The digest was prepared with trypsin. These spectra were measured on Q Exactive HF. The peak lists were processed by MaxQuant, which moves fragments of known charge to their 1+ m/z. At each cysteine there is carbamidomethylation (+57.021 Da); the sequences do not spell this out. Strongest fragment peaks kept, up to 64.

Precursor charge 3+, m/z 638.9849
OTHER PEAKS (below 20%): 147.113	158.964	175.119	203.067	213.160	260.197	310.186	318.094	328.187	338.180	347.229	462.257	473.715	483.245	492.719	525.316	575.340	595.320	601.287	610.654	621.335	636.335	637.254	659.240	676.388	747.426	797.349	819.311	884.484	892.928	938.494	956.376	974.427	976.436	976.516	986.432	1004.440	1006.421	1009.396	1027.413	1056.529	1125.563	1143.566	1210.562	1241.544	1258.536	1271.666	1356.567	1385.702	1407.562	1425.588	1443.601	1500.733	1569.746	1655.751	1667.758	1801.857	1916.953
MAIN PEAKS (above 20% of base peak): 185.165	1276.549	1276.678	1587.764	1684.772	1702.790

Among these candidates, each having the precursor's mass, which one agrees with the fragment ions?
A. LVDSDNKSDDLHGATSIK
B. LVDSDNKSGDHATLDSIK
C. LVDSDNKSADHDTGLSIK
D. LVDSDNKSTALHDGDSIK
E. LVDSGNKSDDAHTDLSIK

Candidate B.

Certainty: almost certain, 99%
Assigned peaks:
147.11: y1
185.17: a2
203.07: internal-DS
213.16: b2
260.20: y2
318.09: internal-DSD
328.19: b3
347.23: y3
462.26: y4
575.34: y5
601.29: y17^3
636.34: y12^2
676.39: y6
747.43: y7
884.48: y8
1056.53: y10
1125.56: y11-H2O
1143.57: y11
1271.67: y12
1385.70: y13
1500.73: y14
1569.75: y15-H2O
1587.76: y15
1655.75: b16
1684.77: y16-H2O
1702.79: y16
1801.86: y17